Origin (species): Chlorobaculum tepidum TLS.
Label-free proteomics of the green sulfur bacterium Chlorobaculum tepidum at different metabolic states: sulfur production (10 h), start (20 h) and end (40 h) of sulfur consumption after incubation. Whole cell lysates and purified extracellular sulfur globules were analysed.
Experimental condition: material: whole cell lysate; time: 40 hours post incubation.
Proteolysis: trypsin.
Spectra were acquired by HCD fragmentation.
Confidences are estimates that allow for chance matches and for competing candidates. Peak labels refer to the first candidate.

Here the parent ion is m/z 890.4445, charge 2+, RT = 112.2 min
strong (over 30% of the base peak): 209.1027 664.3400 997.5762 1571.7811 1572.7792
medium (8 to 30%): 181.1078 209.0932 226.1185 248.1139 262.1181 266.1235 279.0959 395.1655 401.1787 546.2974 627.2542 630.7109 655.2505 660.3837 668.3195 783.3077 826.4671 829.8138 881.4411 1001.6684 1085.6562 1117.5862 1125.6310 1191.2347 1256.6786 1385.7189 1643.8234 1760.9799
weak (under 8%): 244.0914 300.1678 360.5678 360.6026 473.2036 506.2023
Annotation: y6 (546.2974), y11 (997.5762), y12 +Q (1125.6310), y13 +M (1256.6786), y14 +E (1385.7189), y16 +GE (1571.7811), b2 +HA (209.1027), b3 +G (266.1235), b4 +E (395.1655), b6 +EM (655.2505), b7 +Q (783.3077), b3-H2O (248.1139), b5-H2O (506.2023), a2 (181.1078), a6 (627.2542), parent-H2O²⁺ (881.4411), int. QP (226.1185), y16 iso1 (1572.7792)
Match: HAGEEMQPGALLAAAGTR, probability 0.90
PTMs: none | Chemical formula: C74H122N24O25S | Theoretical neutral mass: 1778.8734 Da | Matched intensity: 66% | Bonds covered: 7 of 17 | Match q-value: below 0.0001 | Source protein: Molybdopterin molybdenumtransferase (moeA, Q8KCT1) | Protein positions: 156-173 | Protein's organism: Chlorobaculum tepidum | Neutral mass: 1778.874 Da